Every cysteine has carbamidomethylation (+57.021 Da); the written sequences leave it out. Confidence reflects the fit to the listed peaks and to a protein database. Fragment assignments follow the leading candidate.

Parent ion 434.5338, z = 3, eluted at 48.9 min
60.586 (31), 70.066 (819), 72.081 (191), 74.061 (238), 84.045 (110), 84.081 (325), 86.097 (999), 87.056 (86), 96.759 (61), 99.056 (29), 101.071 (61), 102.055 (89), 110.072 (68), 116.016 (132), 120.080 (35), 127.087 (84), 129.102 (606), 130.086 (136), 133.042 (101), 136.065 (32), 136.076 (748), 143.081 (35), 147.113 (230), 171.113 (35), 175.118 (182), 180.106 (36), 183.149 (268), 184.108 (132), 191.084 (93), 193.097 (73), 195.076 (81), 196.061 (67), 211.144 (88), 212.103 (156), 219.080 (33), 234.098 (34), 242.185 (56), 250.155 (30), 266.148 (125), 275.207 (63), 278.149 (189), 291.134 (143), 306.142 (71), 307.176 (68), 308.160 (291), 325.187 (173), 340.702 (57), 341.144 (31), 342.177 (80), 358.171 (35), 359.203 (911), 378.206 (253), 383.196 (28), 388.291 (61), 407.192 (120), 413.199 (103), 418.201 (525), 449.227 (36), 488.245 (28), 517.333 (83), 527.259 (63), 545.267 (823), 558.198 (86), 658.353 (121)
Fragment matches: 147.113 y1, 74.061 y1^2, 275.207 y2, 388.291 y3, 517.333 y4, 340.702 y5^2, 449.227 y7^2, 219.080 b2, 129.102 y1-H2O, 130.086 y1-NH3, 341.144 b4-CH4SO, 558.198 b6-CH4SO, 191.084 a2, 413.199 precursor-CH4SO^3, 84.045 immonium E-H2O, 84.081 immonium K-NH3, 86.097 immonium L/I, 102.055 immonium E, 133.042 immonium C(cam), 136.076 immonium Y
Ranked matches:
- M(+15.99)AADCGYELKK [99%]
Modified residues: oxidation on M1
Molecular formula: C54H88N14O19S2
Precursor mass error: +0.3 ppm
Bonds covered: 7 of 10
Protein match: Dehydrogenase/reductase SDR family member 1 (TRIADDRAFT_23710, B3RV93)
Location: 179-189
Likely interfering peptide: NPIGEPSR (2+), giving 175.118 y1, 212.103 b2, 325.187 b3, 359.203 y3, 488.245 y4, 545.267 y5, 658.353 y6

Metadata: Sample: Trichoplax sp. H2. Sample details: material: whole animals. The peptides come from proteins digested with trypsin. Instrument: Q Exactive, HCD.